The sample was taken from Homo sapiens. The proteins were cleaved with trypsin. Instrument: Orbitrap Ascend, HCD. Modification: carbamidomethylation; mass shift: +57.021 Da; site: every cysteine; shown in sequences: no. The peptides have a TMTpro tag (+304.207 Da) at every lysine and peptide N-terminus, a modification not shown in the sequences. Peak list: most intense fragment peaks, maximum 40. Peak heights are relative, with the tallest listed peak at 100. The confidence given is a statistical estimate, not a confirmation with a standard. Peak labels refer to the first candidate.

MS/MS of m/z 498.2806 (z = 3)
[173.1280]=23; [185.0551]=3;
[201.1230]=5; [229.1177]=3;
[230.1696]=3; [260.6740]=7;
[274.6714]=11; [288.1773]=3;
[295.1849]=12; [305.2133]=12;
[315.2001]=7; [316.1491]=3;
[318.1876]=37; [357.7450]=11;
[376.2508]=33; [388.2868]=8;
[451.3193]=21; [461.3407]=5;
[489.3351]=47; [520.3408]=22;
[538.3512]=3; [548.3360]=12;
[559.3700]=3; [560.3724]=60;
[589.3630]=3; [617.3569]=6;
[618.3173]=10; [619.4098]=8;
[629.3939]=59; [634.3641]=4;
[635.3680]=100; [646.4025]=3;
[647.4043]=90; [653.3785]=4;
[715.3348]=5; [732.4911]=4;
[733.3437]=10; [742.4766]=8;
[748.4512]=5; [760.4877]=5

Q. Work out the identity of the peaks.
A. 173.1280 (int(SI-CO)), 201.1230 (int(SI)), 229.1177 (int(ID)), 260.6740 (y2-H3PO4 2+), 305.2133 (whole tag), 316.1491 (int(SID)), 318.1876 (y3-H3PO4 2+), 376.2508 (b1), 451.3193 (y1), 461.3407 (a2), 489.3351 (b2), 520.3408 (y2-H3PO4), 560.3724 (b3), 618.3173 (y2), 619.4098 (a4), 629.3939 (b4-H2O), 635.3680 (y3-H3PO4), 647.4043 (b4), 715.3348 (y3-H2O), 732.4911 (a5), 733.3437 (y3), 742.4766 (b5-H2O), 748.4512 (y4-H3PO4), 760.4877 (b5)

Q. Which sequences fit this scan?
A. ALASIDS[Phospho]K [almost certain, 99%]

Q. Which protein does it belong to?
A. Vinculin (VCL, P18206), residues 269 to 276.

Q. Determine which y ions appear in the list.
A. y1, y2 and y3.

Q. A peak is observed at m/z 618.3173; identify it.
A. Ion y2 is the peak at m/z 618.3173: the last 2 residues (SK), charge 1+.

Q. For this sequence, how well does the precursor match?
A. Error +0.3 ppm vs. calculated m/z 498.2804.